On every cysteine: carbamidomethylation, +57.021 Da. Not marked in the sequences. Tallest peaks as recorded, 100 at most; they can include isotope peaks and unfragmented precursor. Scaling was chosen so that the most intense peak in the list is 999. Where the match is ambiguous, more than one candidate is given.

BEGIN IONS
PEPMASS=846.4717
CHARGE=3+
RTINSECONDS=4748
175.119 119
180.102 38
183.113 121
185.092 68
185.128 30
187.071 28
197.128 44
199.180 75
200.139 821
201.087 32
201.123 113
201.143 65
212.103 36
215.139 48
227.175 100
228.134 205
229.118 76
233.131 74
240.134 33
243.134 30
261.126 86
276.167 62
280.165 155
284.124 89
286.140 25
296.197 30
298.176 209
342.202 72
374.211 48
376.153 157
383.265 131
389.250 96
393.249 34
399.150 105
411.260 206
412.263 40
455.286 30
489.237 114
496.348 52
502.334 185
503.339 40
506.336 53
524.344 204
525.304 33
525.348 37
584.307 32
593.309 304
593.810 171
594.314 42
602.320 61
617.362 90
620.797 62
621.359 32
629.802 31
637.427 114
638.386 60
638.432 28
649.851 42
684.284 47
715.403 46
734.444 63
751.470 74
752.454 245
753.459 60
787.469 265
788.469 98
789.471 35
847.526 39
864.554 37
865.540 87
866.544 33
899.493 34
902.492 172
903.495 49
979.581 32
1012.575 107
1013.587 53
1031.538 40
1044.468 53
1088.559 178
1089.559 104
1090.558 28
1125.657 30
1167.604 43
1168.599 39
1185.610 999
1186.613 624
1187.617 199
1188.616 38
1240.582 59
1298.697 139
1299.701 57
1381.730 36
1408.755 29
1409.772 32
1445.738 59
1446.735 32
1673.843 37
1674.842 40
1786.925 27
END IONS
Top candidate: NIPSLILLDIM[Oxidation]LPGEDGLDILTR - very high, 99%
PTMs: oxidation on M11; Elemental formula: C113H193N27O36S; Precursor error: +4.3 ppm; Explained intensity: 84%; Bond coverage: 18 of 22; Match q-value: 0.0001
Peak assignments: y1 (175.12), y2 (276.17), y3 (389.25), y4 (502.33), y5 (617.36), y7 (787.47), y8 (902.49), y9 (1031.54), y10 (1088.56), y11 (1185.61), y11^2 (593.31), y12 (1298.70), y12^2 (649.85), y13 (1445.74), y15 (1673.84), y16 (1786.93), b2 (228.13), b5 (525.30), b6 (638.39), b7 (751.47), b8 (864.55), b9 (979.58), y11-H2O (1167.60), y11-H2O^2 (584.31), y13-CH4SO (1381.73), b6-NH3 (621.36), b7-NH3 (734.44), a2 (200.14), int. SL-H2O (183.11), int. PS (185.09), int. GE (187.07), int. LT-H2O (197.13), int. LI-CO (199.18), int. SL (201.12), int. LT (215.14), int. LI (227.18), int. LD (229.12), int. IM[Oxidation]-CO (233.13), int. IM[Oxidation] (261.13), int. IPS-H2O (280.17), int. PGE (284.12), int. DGL (286.14), int. IPS (298.18), int. LLD (342.20), int. IM[Oxidation]L (374.21), int. DIM[Oxidation] (376.15), int. PGED (399.15), int. IPSL (411.26), int. ILLD (455.29), int. LDIM[Oxidation] (489.24), int. PSLIL (524.34), int. PSLILL (637.43), a2 iso1 (201.14), int. IPSL iso1 (412.26), y4 iso1 (503.34), int. PSLIL iso1 (525.35), y11^2 iso1 (593.81), y11^2 iso2 (594.31), int. PSLILL iso1 (638.43), y7 iso1 (788.47), y7 iso2 (789.47), y8 iso1 (903.50), y10 iso1 (1089.56), y10 iso2 (1090.56), y11-H2O iso1 (1168.60), y11 iso1 (1186.61), y11 iso2 (1187.62), y11 iso3 (1188.62), y12 iso1 (1299.70), y13 iso1 (1446.74), y15 iso1 (1674.84)

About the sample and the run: The sample was sourced from Roseburia intestinalis L1-82. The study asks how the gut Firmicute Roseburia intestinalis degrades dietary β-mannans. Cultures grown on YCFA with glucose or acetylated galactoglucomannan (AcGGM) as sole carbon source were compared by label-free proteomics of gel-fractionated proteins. Sample conditions: strain: L1-82; genome: PRJNA30005; medium: YCFA with 0.5% glucose; time: mid-exponential phase. Enzyme used for proteolysis: trypsin. Mass spectrometer: Q Exactive. Fragmentation method: HCD.